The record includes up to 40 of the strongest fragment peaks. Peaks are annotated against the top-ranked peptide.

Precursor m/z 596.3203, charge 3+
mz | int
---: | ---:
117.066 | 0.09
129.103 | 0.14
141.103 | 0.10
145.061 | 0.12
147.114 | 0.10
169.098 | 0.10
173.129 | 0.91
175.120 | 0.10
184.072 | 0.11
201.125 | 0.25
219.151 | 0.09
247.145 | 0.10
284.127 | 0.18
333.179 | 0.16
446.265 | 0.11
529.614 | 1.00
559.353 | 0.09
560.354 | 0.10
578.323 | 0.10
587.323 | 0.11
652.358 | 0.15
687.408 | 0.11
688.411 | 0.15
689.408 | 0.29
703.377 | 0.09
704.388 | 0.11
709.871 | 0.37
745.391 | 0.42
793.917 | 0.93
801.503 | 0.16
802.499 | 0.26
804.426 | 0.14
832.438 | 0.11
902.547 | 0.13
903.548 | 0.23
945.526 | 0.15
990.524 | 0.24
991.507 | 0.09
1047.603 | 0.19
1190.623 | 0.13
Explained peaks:
175.12  y1 +R
804.43  y6
1190.62  y9 +SLW
652.36  y10^2+ +L
709.87  y11^2+ +D
745.39  y12^2+ +A
793.92  y13^2+ +P
529.61  y13^3+
201.13  b2 +TV
173.13  a2
141.10  int. PA-CO
169.10  int. PA
284.13  int. PAD
Best hit: TVPADLSLWDKEKER
Probability correct: 99%
Modified residues: none
Formula: C79H127N21O26
Explained intensity: 56%
From protein: Periplasmic chaperone PpiD (C3Y92_03140, A0A4P6HMG5)
Position in protein: 585-599
Neutral mass: 1785.939 Da

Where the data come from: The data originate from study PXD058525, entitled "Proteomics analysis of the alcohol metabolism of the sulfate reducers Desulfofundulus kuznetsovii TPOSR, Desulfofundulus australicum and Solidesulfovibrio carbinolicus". Sample conditions: material: cells; genotype: wild type; treatment: electron donor: ethanol; dose: 20 mM; medium: sulfate basal medium with cobalt and vitamin B12; time: mid-exponential phase. The proteins were cleaved with trypsin. Acquisition details: instrument Orbitrap Exploris 480, fragmentation HCD.